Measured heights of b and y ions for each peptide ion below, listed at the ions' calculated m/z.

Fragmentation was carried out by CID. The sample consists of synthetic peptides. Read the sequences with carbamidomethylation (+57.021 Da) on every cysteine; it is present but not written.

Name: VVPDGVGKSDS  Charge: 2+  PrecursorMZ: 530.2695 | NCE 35
199.144 [5] = b2;
411.224 [2] = b4;
431.201 [100] = y9²⁺;
468.245 [1] = b5;
477.748 [6] = b10²⁺;
493.225 [4] = y5;
567.314 [1] = b6;
649.315 [2] = y7;
764.342 [2] = y8;
861.395 [26] = y9

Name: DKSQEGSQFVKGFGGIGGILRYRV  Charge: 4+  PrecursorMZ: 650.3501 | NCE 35
244.129 [2] = b2;
499.244 [6] = b14³⁺;
531.319 [2] = y15³⁺;
552.338 [1] = y10²⁺;
580.849 [5] = y11²⁺;
588.262 [1] = b5;
617.807 [6] = b11²⁺;
654.383 [2] = y12²⁺;
682.893 [20] = y13²⁺;
746.941 [12] = y14²⁺;
785.757 [100] = y22³⁺;
796.475 [6] = y15²⁺;
860.374 [2] = b8;
870.009 [5] = y16²⁺;
934.039 [2] = y17²⁺;
1006.065 [5] = y19²⁺;
1007.443 [4] = b9;
1070.587 [6] = y20²⁺;
1106.511 [3] = b10

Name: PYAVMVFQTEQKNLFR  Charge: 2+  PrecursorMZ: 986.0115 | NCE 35
322.187 [3] = y2;
332.160 [15] = b3;
431.229 [14] = b4;
435.271 [6] = y3;
549.314 [14] = y4;
562.269 [21] = b5;
655.846 [2] = y10²⁺;
661.338 [18] = b6;
677.409 [14] = y5;
705.380 [3] = y11²⁺;
770.901 [13] = y12²⁺;
805.468 [24] = y6;
808.406 [9] = b7;
820.435 [12] = y13²⁺;
825.421 [2] = b14²⁺;
855.953 [27] = y14²⁺;
898.956 [2] = b15²⁺;
934.510 [18] = y7;
936.465 [8] = b8;
937.485 [8] = y15²⁺;
1035.558 [40] = y8;
1037.512 [4] = b9;
1163.617 [33] = y9;
1166.555 [4] = b10;
1294.614 [6] = b11;
1310.685 [100] = y10;
1409.754 [40] = y11;
1422.709 [8] = b12;
1536.752 [4] = b13;
1540.794 [34] = y12;
1639.862 [5] = y13;
1649.836 [5] = b14;
1710.900 [2] = y14;
1796.904 [5] = b15

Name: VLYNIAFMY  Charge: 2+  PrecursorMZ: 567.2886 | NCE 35
182.081 [36] = y1;
213.160 [7] = b2;
313.122 [32] = y2;
460.190 [64] = y3;
490.266 [18] = b4;
531.227 [100] = y4;
603.350 [89] = b5;
644.311 [11] = y5;
674.387 [54] = b6;
758.354 [7] = y6;
821.456 [29] = b7;
921.417 [7] = y7;
952.496 [64] = b8

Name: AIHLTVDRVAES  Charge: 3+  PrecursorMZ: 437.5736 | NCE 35
185.128 [4] = b2;
235.092 [3] = y2;
268.663 [1] = b5²⁺;
281.153 [2] = y5²⁺;
306.130 [2] = y3;
318.197 [8] = b6²⁺;
322.187 [5] = b3;
338.667 [3] = y6²⁺;
375.711 [5] = b7²⁺;
388.201 [5] = y7²⁺;
405.198 [9] = y4;
453.761 [10] = b8²⁺;
503.296 [15] = b9²⁺;
536.319 [32] = b5;
538.814 [43] = b10²⁺;
561.299 [2] = y5;
563.796 [7] = y10²⁺;
603.336 [100] = b11²⁺;
620.338 [1] = y11²⁺;
635.388 [1] = b6;
676.326 [4] = y6;
775.394 [2] = y7

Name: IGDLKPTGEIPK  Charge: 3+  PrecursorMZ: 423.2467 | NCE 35
171.113 [4] = b2;
244.166 [1] = y2;
286.140 [2] = b3;
371.211 [5] = y7²⁺;
435.258 [2] = y8²⁺;
491.800 [12] = y9²⁺;
549.314 [20] = y10²⁺;
577.824 [100] = y11²⁺;
741.414 [5] = y7

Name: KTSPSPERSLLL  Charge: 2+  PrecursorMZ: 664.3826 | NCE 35
230.150 [1] = b2;
245.186 [3] = y2;
317.182 [4] = b3;
358.270 [3] = y3;
365.727 [2] = y6²⁺;
414.235 [1] = b4;
485.751 [2] = b9²⁺;
501.267 [3] = b5;
506.295 [11] = y9²⁺;
542.293 [16] = b10²⁺;
549.811 [15] = y10²⁺;
598.320 [45] = b6;
598.835 [100] = b11²⁺;
600.335 [10] = y11²⁺;
601.403 [31] = y5;
727.362 [14] = b7;
827.499 [14] = y7;
883.463 [5] = b8;
914.531 [6] = y8;
970.495 [2] = b9;
1011.583 [33] = y9;
1098.615 [19] = y10;
1196.663 [7] = b11;
1199.663 [26] = y11

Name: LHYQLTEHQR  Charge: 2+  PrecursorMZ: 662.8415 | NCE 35
251.150 [38] = b2;
303.178 [7] = y2;
414.214 [23] = b3;
440.236 [21] = y3;
537.770 [17] = y8²⁺;
542.272 [10] = b4;
569.279 [14] = y4;
575.786 [2] = b9²⁺;
606.299 [49] = y9²⁺;
655.356 [15] = b5;
670.327 [23] = y5;
756.404 [6] = b6;
783.411 [27] = y6;
885.446 [9] = b7;
911.469 [37] = y7;
1022.505 [8] = b8;
1074.533 [100] = y8;
1150.564 [6] = b9

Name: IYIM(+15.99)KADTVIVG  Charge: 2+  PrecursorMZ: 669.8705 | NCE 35
277.155 [2] = b2;
288.192 [3] = y3;
368.707 [1] = b6²⁺;
387.260 [2] = y4;
488.308 [2] = y5;
526.278 [17] = b9²⁺;
531.797 [5] = y10²⁺;
537.274 [5] = b4;
582.820 [73] = b10²⁺;
603.335 [2] = y6;
613.328 [3] = y11²⁺;
632.354 [100] = b11²⁺;
736.406 [2] = b6;
851.433 [3] = b7;
949.502 [2] = y9;
952.481 [2] = b8;
1051.549 [15] = b9;
1062.586 [2] = y10;
1164.633 [17] = b10

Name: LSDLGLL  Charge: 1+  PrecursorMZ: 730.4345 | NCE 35
316.150 [4] = b3;
415.292 [3] = y4;
429.234 [7] = b4;
486.256 [20] = b5;
530.318 [3] = y5;
599.340 [100] = b6;
617.350 [3] = y6

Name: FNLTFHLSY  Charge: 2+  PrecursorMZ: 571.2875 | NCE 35
182.081 [23] = y1;
262.119 [89] = b2;
269.113 [27] = y2;
375.203 [30] = b3;
382.197 [5] = y3;
437.235 [2] = b7²⁺;
440.732 [31] = y7²⁺;
476.250 [14] = b4;
480.751 [29] = b8²⁺;
497.753 [3] = y8²⁺;
519.256 [24] = y4;
623.319 [4] = b5;
666.325 [51] = y5;
760.378 [13] = b6;
767.372 [100] = y6;
873.462 [24] = b7;
880.456 [98] = y7;
960.494 [56] = b8;
994.499 [10] = y8